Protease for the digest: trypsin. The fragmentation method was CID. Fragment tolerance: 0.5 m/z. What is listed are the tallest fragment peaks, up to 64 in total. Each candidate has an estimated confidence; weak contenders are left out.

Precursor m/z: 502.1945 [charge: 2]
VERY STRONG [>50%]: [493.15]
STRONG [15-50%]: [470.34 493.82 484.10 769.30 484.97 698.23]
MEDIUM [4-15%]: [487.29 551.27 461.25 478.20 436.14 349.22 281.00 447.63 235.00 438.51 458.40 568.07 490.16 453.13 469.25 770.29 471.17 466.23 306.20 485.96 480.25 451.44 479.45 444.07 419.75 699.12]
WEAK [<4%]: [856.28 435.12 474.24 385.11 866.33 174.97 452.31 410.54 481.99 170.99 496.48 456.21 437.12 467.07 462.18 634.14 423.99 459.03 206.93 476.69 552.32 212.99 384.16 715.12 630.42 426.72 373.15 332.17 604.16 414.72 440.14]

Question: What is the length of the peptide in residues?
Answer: The peptide is 9 residues long.

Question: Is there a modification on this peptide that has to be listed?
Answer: Yes, the peptide has oxidation on M1 and oxidation on M4.

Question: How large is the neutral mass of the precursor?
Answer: 1002.374 Da, i.e. (m/z − 1.00728) × 2.

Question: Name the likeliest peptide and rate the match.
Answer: M(ox)SAM(ox)DSSSR
Estimated confidence: near certain, 99%

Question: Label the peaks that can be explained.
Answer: y(3) at 349.22, y(4) at 436.14, y(5) at 551.27, y(6) at 698.23, y(7) at 769.30, y(8) at 856.28, b(2) at 235.00, b(3) at 306.20, b(4) at 453.13, b(5) at 568.07, y(3)-NH3 at 332.17, b(4)-H2O at 435.12, parent-H2O 2+ at 493.15, y(4) 13C at 437.12, y(5) 13C at 552.32, y(6) 13C at 699.12, y(7) 13C at 770.29

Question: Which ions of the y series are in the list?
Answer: y3, y4, y5, y6, y7 and y8.